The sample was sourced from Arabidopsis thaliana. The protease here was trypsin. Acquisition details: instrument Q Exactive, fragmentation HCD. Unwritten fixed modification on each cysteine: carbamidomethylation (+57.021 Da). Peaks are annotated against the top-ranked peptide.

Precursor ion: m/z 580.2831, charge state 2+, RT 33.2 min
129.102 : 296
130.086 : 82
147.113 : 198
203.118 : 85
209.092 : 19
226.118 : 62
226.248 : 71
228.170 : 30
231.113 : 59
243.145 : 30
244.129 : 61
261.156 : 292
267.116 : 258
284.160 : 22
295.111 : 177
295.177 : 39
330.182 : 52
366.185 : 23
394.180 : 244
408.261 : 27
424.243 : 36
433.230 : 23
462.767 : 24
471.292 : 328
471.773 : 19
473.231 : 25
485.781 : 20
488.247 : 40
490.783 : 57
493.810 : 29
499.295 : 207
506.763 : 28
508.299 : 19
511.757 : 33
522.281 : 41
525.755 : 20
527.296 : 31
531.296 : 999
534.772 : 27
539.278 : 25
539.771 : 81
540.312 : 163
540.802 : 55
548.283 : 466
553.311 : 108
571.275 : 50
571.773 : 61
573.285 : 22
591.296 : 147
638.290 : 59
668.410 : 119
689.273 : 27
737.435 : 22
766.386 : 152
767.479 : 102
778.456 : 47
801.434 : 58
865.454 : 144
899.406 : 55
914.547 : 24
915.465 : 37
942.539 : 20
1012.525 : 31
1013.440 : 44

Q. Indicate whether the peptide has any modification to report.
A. Yes. Mods: oxidation on M1 and phosphorylation on S5.

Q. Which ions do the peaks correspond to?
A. 147.113 y1+ +K | 261.156 y2+ +N | 471.292 y4+ +PL | 638.290 y5+ +S[Phospho] | 766.386 y6+ +K | 865.454 y7+ +V | 433.230 y7++ | 1012.525 y8+ +F | 506.763 y8++ | 295.111 b2+ +M[Oxidation]F | 394.180 b3+ +V | 689.273 b5+ +KS[Phospho] | 899.406 b7+ +PL | 129.102 y1-H2O+ | 130.086 y1-NH3+ | 243.145 y2-H2O+ | 244.129 y2-NH3+ | 540.312 y5-H3PO4+ | 668.410 y6-H3PO4+ | 767.479 y7-H3PO4+ | 914.547 y8-H3PO4+ | 231.113 b2-CH4SO+ | 330.182 b3-CH4SO+ | 591.296 b5-H3PO4+ | 801.434 b7-H3PO4+ | 267.116 a2+ | 366.185 a3+ | 531.296 p-H3PO4++ | 548.283 p-CH4SO++ | 571.275 p-H2O++ | 571.773 p-NH3++ | 228.170 int(VK)

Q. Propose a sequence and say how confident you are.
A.
1. M[Oxidation]FVKS[Phospho]PLNK (confidence 99%)

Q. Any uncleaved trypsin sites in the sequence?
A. Yes; the enzyme missed 1, after K4.

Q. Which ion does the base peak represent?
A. The annotation at m/z 531.296 is p-H3PO4++, which stands for the whole peptide after loss of phosphoric acid.